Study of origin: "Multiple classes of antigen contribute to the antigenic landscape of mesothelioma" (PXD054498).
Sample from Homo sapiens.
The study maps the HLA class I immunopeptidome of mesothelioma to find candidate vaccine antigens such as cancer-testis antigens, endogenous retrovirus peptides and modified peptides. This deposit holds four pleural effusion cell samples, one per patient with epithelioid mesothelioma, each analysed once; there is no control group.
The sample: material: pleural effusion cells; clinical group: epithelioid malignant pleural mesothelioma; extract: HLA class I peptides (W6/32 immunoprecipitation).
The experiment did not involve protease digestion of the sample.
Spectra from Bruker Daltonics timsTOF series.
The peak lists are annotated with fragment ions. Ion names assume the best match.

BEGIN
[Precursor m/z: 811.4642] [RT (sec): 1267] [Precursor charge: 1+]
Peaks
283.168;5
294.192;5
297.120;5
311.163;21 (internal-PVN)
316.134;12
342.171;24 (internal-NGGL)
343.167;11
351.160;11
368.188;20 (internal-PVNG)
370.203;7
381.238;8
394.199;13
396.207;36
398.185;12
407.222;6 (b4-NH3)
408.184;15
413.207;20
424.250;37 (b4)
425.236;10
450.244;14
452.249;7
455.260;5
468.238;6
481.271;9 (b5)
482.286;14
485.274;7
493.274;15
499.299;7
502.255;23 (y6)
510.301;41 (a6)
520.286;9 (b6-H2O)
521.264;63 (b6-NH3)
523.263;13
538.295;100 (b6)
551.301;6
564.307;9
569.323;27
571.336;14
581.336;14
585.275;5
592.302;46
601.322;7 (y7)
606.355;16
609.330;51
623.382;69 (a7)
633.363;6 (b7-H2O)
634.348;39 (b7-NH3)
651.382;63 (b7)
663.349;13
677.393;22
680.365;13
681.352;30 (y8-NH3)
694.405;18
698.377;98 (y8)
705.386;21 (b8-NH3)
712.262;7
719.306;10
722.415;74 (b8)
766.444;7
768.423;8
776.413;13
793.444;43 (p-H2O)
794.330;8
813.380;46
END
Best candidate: IPVNGGLAA (0.70) or LPNVNAAI (0.25)